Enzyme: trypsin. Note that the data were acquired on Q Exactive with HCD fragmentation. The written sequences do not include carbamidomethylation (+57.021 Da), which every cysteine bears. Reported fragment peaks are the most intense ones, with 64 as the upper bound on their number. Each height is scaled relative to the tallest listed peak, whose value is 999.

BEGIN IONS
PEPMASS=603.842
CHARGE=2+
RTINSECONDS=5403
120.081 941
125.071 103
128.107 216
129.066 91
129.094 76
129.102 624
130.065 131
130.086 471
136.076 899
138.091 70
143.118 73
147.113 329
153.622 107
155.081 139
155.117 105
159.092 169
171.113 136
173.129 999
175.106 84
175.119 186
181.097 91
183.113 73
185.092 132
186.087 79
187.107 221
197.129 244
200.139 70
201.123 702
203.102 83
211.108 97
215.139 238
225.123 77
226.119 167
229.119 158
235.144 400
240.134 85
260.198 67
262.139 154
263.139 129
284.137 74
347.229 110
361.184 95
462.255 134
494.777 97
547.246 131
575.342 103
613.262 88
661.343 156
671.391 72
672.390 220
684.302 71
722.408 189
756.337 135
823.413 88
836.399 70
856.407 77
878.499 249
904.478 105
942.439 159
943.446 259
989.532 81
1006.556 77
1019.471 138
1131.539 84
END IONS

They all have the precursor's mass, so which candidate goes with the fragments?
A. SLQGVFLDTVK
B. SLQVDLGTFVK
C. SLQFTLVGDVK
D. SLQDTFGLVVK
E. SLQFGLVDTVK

The answer is SLQGVFLDTVK, option A. Matching the b and y ions to the spectrum gives 8 for A, 4 for B, 4 for C, 4 for D and 6 for E.

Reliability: almost certain, 99%
What each peak is:
immonium F 120.081
y1-H2O+ 129.102
y1-NH3+ 130.086
y1+ 147.113
a2+ 173.129
b2-H2O+ 183.113
b2+ 201.123
y3+ 347.229
y4+ 462.255
y9-H2O++ 494.777
y5+ 575.342
y6+ 722.408
y8+ 878.499
y9-NH3+ 989.532
y9+ 1006.556